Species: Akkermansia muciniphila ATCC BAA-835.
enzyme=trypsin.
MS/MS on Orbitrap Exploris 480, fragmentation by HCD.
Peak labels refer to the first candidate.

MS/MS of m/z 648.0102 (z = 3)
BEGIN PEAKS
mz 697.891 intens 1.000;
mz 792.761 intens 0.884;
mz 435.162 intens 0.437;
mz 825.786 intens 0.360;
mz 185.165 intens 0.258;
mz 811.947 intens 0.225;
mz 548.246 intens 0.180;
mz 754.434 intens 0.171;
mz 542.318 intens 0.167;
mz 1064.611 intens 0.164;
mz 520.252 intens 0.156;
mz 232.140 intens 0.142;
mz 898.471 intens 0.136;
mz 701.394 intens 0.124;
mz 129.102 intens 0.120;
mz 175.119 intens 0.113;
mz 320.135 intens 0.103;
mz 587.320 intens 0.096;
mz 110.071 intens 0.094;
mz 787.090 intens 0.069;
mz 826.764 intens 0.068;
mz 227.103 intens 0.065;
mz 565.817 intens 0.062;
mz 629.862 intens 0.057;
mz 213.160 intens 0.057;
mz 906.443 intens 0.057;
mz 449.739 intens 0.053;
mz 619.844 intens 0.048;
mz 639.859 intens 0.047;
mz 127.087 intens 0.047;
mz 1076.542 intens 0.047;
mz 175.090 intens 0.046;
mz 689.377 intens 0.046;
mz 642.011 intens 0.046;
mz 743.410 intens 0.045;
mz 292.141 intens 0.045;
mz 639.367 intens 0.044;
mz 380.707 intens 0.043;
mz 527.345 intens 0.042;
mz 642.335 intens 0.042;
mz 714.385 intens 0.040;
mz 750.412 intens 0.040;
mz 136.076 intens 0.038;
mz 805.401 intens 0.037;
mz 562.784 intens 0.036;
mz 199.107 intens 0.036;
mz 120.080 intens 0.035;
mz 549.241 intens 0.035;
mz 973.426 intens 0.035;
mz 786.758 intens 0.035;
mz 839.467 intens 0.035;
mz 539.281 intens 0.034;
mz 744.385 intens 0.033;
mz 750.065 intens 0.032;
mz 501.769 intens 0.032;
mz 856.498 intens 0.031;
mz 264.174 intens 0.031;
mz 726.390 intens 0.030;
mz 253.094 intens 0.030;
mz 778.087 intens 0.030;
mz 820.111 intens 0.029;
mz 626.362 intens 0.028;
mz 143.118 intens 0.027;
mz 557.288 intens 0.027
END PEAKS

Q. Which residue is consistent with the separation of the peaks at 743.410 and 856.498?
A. Observed 113.088, residue mass 113.084, matched to leucine or isoleucine (L/I).

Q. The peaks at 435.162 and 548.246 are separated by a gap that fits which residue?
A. Observed 113.084, residue mass 113.084, matched to leucine or isoleucine (L/I).

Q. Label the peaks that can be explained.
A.
H immonium: 110.071
y1: 175.119
int(EP-CO): 199.107
int(EP): 227.103
int(HD): 253.094
y4 2+: 264.174
a3: 292.141
b3: 320.135
b4: 435.162
a5: 520.252
y4: 527.345
int(PVDNI): 539.281
y9 2+: 542.318
b5: 548.246
y15 3+: 587.320
parent-H2O 3+: 642.011
parent-NH3 3+: 642.335
y12-NH3 2+: 689.377
y12 2+: 697.891
y6-NH3: 726.390
y6: 743.410
y13 2+: 754.434
y14 2+: 811.947
y7-NH3: 839.467
y7: 856.498

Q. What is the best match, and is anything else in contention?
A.
  (-17.03)-QAHDIPVDNIISEPVRR (confidence 0.99)